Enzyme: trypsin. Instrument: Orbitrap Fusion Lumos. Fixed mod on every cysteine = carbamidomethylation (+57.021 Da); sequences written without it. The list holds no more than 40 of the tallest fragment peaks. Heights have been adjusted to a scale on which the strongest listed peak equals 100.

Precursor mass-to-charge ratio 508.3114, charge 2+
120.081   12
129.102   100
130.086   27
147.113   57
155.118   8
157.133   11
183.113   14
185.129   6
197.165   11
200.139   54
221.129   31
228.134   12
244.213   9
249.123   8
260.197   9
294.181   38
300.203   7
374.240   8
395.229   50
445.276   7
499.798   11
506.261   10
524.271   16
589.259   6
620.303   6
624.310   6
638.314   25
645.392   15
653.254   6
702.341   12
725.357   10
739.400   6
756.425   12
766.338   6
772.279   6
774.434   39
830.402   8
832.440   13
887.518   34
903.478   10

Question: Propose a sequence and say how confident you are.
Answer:
1. KLESLANLK, secure, 99%

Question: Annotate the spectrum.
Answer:
129.102	y(1)-H2O+
147.113	y(1)+
774.434	y(7)+
887.518	y(8)+
130.086	y(1)-NH3+
645.392	y(6)+
756.425	b(7)+
499.798	p-NH3++
260.197	y(2)+
374.240	y(3)+
445.276	y(4)+
739.400	b(7)-NH3+

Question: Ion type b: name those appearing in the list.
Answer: b7.

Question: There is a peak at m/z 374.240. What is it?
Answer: The peak at m/z 374.240 is the ion y(3)+, which here means the last 3 residues (NLK), charge 1+.

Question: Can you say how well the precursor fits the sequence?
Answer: Calculated m/z 508.3109 implies an error of +0.9 ppm.

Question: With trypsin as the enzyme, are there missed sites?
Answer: 1 (after K1).